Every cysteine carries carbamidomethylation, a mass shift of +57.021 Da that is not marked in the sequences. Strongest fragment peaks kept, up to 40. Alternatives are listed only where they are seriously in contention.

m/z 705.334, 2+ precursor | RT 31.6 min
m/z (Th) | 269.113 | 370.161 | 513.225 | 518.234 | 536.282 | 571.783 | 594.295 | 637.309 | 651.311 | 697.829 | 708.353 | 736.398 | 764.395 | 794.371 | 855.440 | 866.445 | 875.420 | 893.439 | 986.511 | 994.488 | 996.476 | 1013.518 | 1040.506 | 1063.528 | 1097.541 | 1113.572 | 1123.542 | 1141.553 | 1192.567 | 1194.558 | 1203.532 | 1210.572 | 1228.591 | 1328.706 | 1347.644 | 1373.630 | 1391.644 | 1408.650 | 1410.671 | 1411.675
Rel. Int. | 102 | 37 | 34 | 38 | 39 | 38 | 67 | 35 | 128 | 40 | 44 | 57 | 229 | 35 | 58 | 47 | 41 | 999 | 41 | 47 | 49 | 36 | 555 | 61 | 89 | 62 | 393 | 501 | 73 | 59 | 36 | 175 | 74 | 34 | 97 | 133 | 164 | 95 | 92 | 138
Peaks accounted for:
y2 269.113
y3 370.161
b5 536.282
b6 651.311
a7 736.398
b7 764.395
b8-H2O 875.420
b8 893.439
b9 1040.506
b10-H2O 1123.542
b10 1141.553
b11-H2O 1210.572
b11 1228.591
Proposed peptides:
#1 VAHIDDLEFTSY - very high, 99%
Modified residues: none
Calculated monoisotopic mass: 1408.6511 Da
Matched intensity: 66%
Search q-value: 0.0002

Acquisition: The sample originates from Phytophthora nicotianae. Conditions of this sample: material: zoospore cell body membrane fraction; time: zoospore stage; medium: V8 liquid medium, then 2% water agar for 7 days, zoospores released in water; extract: membrane-enriched (Mem-PER), SDS-PAGE gel band in-gel tryptic digest. Proteins were subjected to digestion with trypsin. Measurements were performed with timsTOF Pro as the instrument.